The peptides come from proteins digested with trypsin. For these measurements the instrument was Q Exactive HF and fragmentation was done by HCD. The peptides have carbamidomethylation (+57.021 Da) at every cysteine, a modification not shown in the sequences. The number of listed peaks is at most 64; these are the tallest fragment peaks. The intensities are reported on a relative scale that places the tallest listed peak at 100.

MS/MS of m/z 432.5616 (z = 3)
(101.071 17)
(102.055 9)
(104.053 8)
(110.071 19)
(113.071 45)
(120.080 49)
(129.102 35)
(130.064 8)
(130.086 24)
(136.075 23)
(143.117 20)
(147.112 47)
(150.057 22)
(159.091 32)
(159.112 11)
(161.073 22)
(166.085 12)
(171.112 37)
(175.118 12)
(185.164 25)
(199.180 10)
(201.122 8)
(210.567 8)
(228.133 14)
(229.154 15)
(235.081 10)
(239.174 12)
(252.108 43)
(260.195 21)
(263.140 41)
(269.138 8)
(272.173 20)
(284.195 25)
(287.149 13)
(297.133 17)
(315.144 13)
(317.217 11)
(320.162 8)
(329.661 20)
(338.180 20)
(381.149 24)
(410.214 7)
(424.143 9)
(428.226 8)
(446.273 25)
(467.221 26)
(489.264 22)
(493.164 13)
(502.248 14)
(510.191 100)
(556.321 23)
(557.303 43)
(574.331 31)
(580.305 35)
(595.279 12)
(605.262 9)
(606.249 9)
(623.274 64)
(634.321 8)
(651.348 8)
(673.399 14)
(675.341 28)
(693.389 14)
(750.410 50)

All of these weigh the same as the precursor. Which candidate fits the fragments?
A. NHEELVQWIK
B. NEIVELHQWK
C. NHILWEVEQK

A, peptide NHEELVQWIK.

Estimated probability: 99%
Assigned peaks:
imm. Q 101.071
imm. E 102.055
imm. H 110.071
y1-H2O 129.102
y1-NH3 130.086
y1 147.112
imm. W 159.091
b2-NH3 235.081
b2 252.108
y2 260.195
b3 381.149
QWI internal 428.226
y3 446.273
b4-NH3 493.164
b4 510.191
y4-H2O 556.321
y4-NH3 557.303
y4 574.331
a5 595.279
b5-H2O 605.262
b5-NH3 606.249
b5 623.274
y5 673.399